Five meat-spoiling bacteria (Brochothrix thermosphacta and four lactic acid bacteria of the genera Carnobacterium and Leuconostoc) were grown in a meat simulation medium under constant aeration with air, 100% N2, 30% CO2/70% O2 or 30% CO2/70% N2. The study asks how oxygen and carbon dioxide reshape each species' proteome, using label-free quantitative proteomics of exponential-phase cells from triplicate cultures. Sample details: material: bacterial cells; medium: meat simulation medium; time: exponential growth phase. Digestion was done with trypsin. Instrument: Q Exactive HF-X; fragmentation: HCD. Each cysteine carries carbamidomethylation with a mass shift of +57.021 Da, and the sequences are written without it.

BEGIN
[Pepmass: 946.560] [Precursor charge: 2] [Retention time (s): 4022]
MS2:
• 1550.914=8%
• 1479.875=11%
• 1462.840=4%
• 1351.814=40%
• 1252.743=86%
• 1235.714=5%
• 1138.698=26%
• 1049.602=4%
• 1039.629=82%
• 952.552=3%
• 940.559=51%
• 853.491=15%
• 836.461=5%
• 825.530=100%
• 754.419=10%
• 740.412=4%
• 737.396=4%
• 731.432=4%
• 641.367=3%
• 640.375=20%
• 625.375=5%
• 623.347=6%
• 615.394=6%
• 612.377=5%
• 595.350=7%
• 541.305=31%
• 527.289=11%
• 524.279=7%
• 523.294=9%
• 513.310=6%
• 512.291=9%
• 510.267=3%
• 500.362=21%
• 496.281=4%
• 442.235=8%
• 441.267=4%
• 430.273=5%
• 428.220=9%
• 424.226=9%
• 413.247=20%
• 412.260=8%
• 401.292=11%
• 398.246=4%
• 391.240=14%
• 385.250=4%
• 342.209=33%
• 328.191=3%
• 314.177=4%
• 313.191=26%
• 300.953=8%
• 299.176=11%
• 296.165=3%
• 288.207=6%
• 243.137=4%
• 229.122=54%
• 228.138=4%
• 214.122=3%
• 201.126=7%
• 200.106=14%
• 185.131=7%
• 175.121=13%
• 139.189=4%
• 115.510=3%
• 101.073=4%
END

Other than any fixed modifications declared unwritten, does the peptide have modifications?
No, none to report.

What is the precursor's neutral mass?
Take the m/z, subtract 1.00728, multiply what remains by 2, and you get 1891.105 Da.

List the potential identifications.
VEIAQVNVVDPLDVLIR
Assignment confidence: 0.99

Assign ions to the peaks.
y7	825.530
y11	1252.743
y9	1039.629
b2	229.122
y8	940.559
y12	1351.814
b3	342.209
b5	541.305
internal IAQ	313.191
y10	1138.698
y4	500.362
b6	640.375
b4	413.247
b8	853.491
internal AQ	200.106
y1	175.121
y3	401.292
y13	1479.875
internal AQV	299.176
b7	754.419
b5-H2O	523.294
internal NVVD	428.220
y14	1550.914
internal IAQV	412.260
internal EIAQ	442.235
a2	201.126
b5-NH3	524.279
internal IA	185.131
a5	513.310
b6-NH3	623.347
y2	288.207
y5	615.394
a6	612.377
b8-NH3	836.461
y11-NH3	1235.714
y13-NH3	1462.840
Q immonium	101.073
internal QV	228.138
internal EIA	314.177
b7-NH3	737.396
internal EI	243.137
y13-H2O^2	731.432
a4	385.250
internal EIA-H2O	296.165
internal VN	214.122
b9	952.552
internal LDV	328.191

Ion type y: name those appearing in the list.
y1, y2, y3, y4, y5, y7, y8, y9, y10, y11, y12, y13 and y14.